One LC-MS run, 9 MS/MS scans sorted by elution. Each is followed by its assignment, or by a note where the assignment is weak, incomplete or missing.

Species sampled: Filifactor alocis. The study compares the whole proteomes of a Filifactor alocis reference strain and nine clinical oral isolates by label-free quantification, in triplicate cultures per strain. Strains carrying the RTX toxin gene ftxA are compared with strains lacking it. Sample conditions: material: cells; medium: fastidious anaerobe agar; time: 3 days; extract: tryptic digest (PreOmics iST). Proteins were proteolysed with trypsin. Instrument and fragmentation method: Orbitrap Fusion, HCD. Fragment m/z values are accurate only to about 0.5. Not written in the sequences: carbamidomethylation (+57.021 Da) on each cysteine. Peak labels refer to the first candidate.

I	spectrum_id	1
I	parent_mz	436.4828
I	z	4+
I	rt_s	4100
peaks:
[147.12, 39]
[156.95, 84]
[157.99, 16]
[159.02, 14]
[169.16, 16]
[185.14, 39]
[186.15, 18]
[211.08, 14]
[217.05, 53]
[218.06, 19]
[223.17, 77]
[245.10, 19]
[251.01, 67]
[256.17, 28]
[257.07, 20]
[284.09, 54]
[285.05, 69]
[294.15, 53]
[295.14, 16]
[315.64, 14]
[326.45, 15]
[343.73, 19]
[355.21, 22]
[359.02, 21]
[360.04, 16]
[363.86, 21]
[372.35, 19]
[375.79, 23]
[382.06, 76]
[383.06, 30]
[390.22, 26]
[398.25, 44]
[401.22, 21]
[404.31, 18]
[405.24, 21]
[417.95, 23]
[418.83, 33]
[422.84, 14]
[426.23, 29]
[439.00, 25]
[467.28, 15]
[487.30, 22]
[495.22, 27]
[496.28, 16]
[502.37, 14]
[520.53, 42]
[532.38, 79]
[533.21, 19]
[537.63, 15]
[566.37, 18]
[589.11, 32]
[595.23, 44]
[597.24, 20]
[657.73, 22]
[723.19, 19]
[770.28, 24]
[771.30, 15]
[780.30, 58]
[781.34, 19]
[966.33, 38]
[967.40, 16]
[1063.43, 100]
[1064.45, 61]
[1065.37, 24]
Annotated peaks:
mz,ion
147.12,y1+ +K
294.15,y2+ +F
595.23,y5+ +GDE
723.19,y6+ +K
780.30,y7+ +G
966.33,y8+ +W
1063.43,y9+ +P
532.38,y9++
589.11,y10++ +I
185.14,b2+ +IA
566.37,b5+ +PFH
284.09,b5++
156.95,a2+
401.22,a4+
159.02,W immonium
781.34,y7+ isotope
967.40,y8+ isotope
1064.45,y9+ isotope
Match: IAPFHIPWGKGDEFK at M+1 (confidence 99%)

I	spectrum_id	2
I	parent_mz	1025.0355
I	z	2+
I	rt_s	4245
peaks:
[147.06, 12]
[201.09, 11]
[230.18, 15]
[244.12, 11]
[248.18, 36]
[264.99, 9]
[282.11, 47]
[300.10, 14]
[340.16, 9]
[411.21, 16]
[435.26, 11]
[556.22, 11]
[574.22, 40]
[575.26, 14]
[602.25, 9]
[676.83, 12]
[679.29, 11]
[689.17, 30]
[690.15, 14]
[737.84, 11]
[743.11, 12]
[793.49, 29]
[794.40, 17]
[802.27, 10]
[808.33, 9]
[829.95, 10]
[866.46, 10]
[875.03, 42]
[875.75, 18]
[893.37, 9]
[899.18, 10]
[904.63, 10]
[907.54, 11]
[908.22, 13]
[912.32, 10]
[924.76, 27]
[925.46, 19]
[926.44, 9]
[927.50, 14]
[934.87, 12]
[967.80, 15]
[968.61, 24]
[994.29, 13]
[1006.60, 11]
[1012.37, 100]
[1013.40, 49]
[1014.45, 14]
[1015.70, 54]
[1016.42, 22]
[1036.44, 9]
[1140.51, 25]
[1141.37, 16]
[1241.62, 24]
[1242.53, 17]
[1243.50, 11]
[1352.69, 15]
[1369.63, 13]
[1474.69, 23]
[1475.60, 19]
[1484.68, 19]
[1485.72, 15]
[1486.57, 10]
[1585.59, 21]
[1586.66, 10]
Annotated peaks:
mz,ion
147.06,y1+ +K
248.18,y2+ +T
411.21,y3+ +Y
574.22,y4+ +Y
689.17,y5+ +D
802.27,y6+ +I
1012.37,y8+ +PL
1140.51,y9+ +K
1241.62,y10+ +T
1369.63,y11+ +Q
1484.68,y12+ +D
743.11,y12++
1585.59,y13+ +T
793.49,y13++
875.03,y14++ +Y
201.09,b2+ +IS
300.10,b3+ +V
679.29,b6+ +YTD
908.22,b8+ +QT
1036.44,b9+ +K
1474.69,b13+
556.22,y4-H2O+
1352.69,y11-NH3+
282.11,b3-H2O+
435.26,a4+
1015.70,precursor-H2O++
575.26,y4+ isotope
690.15,y5+ isotope
1013.40,y8+ isotope
1141.37,y9+ isotope
1242.53,y10+ isotope
1475.60,b13+ isotope
1485.72,y12+ isotope
1586.66,y13+ isotope
Match: ISVYTDQTKPLIDYYTK at M+1 (confidence 99%)

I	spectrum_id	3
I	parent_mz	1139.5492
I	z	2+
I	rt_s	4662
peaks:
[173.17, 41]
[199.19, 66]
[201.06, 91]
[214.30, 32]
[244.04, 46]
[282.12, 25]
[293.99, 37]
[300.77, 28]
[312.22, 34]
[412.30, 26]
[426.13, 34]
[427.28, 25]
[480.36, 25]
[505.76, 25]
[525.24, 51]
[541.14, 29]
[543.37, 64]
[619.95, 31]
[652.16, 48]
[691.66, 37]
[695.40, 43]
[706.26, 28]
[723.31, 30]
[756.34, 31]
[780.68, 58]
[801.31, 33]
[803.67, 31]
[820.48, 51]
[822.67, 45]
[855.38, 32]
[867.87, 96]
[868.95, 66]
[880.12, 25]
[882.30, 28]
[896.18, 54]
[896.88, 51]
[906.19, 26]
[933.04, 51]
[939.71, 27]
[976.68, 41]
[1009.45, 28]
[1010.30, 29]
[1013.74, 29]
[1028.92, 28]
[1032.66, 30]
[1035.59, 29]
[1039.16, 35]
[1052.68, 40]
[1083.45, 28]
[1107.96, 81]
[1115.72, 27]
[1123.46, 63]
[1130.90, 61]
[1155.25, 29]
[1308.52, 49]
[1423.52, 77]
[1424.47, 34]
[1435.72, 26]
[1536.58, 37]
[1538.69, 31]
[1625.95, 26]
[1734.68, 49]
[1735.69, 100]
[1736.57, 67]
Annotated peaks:
mz,ion
652.16,y5+
896.18,y7+ +DE
1009.45,y8+ +I
1123.46,y9+ +N
1308.52,y11+ +NA
1423.52,y12+ +D
1536.58,y13+ +L
1734.68,y15+ +PT
867.87,y15++
1039.16,y19++
201.06,b2+ +SL
543.37,b6+
1083.45,b11+
1625.95,b16+
282.12,b3-H2O+
525.24,b6-H2O+
723.31,b8-H2O+
173.17,a2+
1424.47,y12+ isotope
Match: SLVGGEPTLDNANIDEFQTEK at M+1 (confidence 99%)

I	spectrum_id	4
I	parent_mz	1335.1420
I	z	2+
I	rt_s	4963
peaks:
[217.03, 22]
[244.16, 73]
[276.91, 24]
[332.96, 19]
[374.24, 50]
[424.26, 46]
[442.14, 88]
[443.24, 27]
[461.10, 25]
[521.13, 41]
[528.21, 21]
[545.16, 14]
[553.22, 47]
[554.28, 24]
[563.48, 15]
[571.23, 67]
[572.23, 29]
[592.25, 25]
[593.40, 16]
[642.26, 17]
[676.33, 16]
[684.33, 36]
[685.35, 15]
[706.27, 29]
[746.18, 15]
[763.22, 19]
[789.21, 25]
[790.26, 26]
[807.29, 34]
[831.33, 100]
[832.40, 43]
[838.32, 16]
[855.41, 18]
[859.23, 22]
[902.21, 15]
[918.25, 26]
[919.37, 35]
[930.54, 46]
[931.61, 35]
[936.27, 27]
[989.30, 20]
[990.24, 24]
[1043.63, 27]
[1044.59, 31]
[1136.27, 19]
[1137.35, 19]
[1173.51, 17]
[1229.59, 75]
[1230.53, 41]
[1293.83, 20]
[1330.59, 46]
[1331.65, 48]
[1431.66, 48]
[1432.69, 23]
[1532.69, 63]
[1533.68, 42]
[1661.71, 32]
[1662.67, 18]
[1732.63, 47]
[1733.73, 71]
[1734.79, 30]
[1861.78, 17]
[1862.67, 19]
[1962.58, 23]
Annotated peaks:
mz,ion
244.16,y2+ +PK
442.14,y4+ +PT
571.23,y5+ +E
684.33,y6+ +I
831.33,y7+ +F
930.54,y8+ +V
1043.63,y9+ +I
1229.59,y11+ +GE
1330.59,y12+ +T
1431.66,y13+ +T
1532.69,y14+ +T
1661.71,y15+ +E
1732.63,y16+ +A
1861.78,y17+ +E
374.24,b3+ +MLE
521.13,b4+ +M[+15.9949]
592.25,b5+ +A
706.27,b6+ +N
807.29,b7+ +T
936.27,b8+ +E
1136.27,b10+ +AE
553.22,y5-H2O+
789.21,b7-H2O+
790.26,b7-NH3+
918.25,b8-H2O+
919.37,b8-NH3+
989.30,b9-H2O+
990.24,b9-NH3+
217.03,a2+
443.24,y4+ isotope
572.23,y5+ isotope
685.35,y6+ isotope
832.40,y7+ isotope
931.61,y8+ isotope
1230.53,y11+ isotope
1331.65,y12+ isotope
1432.69,y13+ isotope
1533.68,y14+ isotope
1662.67,y15+ isotope
1862.67,y17+ isotope
Match: MLEM[+15.9949]ANTEAETTTGEIVFIEPTPK at M+1 (confidence 95%)

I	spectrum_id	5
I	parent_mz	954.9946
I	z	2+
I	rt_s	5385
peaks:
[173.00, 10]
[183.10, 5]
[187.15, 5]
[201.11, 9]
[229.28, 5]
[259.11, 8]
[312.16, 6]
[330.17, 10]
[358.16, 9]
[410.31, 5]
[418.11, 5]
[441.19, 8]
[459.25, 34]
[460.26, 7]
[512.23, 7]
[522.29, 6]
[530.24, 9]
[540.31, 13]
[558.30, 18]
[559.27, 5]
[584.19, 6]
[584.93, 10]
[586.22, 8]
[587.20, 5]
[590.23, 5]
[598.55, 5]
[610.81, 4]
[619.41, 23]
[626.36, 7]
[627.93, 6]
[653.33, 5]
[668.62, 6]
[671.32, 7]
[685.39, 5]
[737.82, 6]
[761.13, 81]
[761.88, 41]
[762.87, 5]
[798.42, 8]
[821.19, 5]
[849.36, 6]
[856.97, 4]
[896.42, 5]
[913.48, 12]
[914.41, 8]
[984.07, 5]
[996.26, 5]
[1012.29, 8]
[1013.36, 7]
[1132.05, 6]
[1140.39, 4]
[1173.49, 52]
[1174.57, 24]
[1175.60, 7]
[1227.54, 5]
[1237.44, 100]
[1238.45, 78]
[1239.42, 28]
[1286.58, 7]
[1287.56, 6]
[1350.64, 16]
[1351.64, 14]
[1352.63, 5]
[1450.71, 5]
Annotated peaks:
mz,ion
586.22,y4+
685.39,y5+ +V
798.42,y6+ +I
913.48,y7+ +D
1237.44,y10+ +PQV
619.41,y10++
1350.64,y11+ +L
201.11,b2+ +SL
330.17,b3+ +E
459.25,b4+ +E
558.30,b5+ +V
671.32,b6+ +L
259.11,y2-NH3+
183.10,b2-H2O+
312.16,b3-H2O+
441.19,b4-H2O+
540.31,b5-H2O+
653.33,b6-H2O+
173.00,a2+
530.24,a5+
460.26,b4+ isotope
559.27,b5+ isotope
914.41,y7+ isotope
1238.45,y10+ isotope
1351.64,y11+ isotope
Match: SLEEVLPQVDIVYM[+15.9949]TR at M+1 (confidence 99%)

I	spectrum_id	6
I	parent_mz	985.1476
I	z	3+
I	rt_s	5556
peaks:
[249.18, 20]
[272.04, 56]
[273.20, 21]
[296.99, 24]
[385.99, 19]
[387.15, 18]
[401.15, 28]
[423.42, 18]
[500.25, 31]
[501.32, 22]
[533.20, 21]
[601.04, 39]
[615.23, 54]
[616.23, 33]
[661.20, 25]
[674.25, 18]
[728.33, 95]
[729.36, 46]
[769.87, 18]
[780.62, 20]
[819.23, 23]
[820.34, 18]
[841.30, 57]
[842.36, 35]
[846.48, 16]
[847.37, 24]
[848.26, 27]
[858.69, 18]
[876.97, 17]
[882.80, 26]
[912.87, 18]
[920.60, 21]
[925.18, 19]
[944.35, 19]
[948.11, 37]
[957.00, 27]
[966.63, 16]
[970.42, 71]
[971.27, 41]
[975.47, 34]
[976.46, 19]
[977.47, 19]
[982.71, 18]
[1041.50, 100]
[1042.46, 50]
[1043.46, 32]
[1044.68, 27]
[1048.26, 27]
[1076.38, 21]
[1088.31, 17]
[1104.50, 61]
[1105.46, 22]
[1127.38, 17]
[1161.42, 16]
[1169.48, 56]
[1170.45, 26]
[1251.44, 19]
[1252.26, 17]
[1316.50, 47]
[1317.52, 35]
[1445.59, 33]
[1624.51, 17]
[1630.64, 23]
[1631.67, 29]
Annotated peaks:
mz,ion
272.04,y2+ +PR
401.15,y3+ +E
500.25,y4+ +V
615.23,y5+ +D
728.33,y6+ +I
841.30,y7+ +I
970.42,y8+ +E
1041.50,y9+ +A
1316.50,y11+ +FQ
1445.59,y12+ +E
1630.64,y14+ +GQ
925.18,y16++ +FA
847.37,b7+
975.47,b8+ +Q
1104.50,b9+ +E
1251.44,b10+ +F
1076.38,a9+
819.23,b14++ or a7+
1169.48,y10+ or b20++
729.36,y6+ isotope
842.36,y7+ isotope
971.27,y8+ isotope
976.46,b8+ isotope
1042.46,y9+ isotope
1105.46,b9+ isotope
1252.26,b10+ isotope
1317.52,y11+ isotope
1631.67,y14+ isotope
Match: FVKDEDLQEFAGQEFQAEIIDVEPR at M+1 (confidence 95%)

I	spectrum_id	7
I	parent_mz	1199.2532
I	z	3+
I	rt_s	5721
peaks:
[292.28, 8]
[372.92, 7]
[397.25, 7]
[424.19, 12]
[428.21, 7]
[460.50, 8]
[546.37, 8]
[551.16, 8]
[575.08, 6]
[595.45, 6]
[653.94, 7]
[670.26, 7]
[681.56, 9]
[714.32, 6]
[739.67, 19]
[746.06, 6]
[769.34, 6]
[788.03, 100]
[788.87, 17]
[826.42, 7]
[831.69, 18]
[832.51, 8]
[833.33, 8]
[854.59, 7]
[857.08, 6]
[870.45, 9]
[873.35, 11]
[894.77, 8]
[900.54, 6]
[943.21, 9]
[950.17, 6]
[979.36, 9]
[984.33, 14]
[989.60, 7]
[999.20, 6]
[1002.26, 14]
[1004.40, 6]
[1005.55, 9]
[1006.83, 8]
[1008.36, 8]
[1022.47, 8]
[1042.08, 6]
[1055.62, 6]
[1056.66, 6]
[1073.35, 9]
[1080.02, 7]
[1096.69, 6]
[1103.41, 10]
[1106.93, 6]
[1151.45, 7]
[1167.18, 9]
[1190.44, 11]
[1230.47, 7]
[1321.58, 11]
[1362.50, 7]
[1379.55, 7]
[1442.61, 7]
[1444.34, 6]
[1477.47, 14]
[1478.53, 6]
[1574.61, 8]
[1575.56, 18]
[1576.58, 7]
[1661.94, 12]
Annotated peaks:
mz,ion
1004.40,y9+
1151.45,y10+ +F
1477.47,y14+
739.67,y14++
1574.61,y15+ +P
788.03,y15++
1661.94,y16+ +S
831.69,y16++
292.28,b3+ +AGY
1379.55,b14+
873.35,b18-H2O++
1478.53,y14+ isotope
Match: AGYVTTLDGEEGSVTIIGAVSPPGGDFSEPVTENTK at M+1 (confidence 90%)

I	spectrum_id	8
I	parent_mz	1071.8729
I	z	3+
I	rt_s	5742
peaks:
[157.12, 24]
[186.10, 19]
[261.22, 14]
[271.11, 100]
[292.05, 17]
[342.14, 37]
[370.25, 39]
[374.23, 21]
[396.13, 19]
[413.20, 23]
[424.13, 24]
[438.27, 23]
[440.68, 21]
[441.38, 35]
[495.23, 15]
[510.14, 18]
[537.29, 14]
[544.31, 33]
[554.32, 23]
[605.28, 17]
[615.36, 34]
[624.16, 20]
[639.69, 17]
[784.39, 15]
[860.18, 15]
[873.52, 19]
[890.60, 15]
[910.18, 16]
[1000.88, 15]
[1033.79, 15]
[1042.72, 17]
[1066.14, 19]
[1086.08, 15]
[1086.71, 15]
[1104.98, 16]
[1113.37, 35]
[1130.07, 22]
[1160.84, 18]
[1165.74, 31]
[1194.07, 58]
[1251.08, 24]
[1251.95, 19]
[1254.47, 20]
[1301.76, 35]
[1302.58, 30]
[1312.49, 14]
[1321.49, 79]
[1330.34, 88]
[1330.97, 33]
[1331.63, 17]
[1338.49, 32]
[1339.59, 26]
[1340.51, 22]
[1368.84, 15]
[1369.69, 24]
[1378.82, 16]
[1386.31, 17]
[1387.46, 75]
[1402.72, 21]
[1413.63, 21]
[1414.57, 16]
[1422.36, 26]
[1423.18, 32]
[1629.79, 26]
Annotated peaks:
mz,ion
261.22,y2+ +NK
374.23,y3+ +L
544.31,y5+ +GI
615.36,y6+ +A
1042.72,y18++
1086.08,y19++ +S
1194.07,y22++ +GSA
1251.08,y23++ +D
1301.76,y24++ +T
1330.34,y25++ +G
1422.36,y27++ +AL
157.12,b2+ +GV
271.11,b3+ +N
370.25,b4+ +V
441.38,b5+ +A
554.32,b6+ +L
537.29,b6-NH3+
Match: GVNVALGTDGSASNNNLNLFEEMHLAGILNK at M+1 (confidence 80%); GVNVALGTDGSASNNNLN[+0.9840]LFEEMHLAGILNK (confidence 5%); something unlisted (confidence 15%)

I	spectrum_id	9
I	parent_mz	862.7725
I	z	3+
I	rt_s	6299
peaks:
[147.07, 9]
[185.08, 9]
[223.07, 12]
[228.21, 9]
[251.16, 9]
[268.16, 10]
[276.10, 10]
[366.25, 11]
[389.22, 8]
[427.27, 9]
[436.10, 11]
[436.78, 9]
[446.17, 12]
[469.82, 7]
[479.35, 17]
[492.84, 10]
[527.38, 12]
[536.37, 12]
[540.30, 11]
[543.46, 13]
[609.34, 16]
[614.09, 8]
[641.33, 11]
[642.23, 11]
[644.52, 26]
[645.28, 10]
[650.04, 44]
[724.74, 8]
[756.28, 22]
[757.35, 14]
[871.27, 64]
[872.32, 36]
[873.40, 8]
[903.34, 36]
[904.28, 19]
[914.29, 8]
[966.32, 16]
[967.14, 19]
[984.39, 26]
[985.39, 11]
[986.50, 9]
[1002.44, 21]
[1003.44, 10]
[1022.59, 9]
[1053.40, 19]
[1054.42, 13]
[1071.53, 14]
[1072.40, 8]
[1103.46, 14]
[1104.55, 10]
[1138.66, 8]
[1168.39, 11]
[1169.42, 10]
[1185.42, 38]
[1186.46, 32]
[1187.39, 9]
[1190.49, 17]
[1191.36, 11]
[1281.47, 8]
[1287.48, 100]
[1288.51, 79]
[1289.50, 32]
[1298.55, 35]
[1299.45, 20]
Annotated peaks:
mz,ion
147.07,y1+ +K
276.10,y2+ +E
389.22,y3+ +L
446.17,y4+ +G
609.34,y5+ +Y
903.34,y7+ +FF
1002.44,y8+ +V
1103.46,y9+ +T
1190.49,y10+ +S
1287.48,y11+ +P
644.52,y11++
251.16,b2+ +HI
871.27,b7+
436.10,b7++
984.39,b8+ +I
492.84,b8++
1071.53,b9+ +S
536.37,b9++
1185.42,b10+ +N
1298.55,b11+ +L
650.04,b11++
966.32,b8-H2O+
1053.40,b9-H2O+
1281.47,b11-NH3+
223.07,a2+
756.28,y6+ or b6+
1168.39,b10-NH3+ or y20++
872.32,b7+ isotope
904.28,y7+ isotope
1003.44,y8+ isotope
1072.40,b9+ isotope
1104.55,y9+ isotope
1186.46,b10+ isotope
1191.36,y10+ isotope
1288.51,y11+ isotope
1299.45,b11+ isotope
Match: HIDLYNDISNLPSTVFFYGLEK at M+1 (confidence 99%)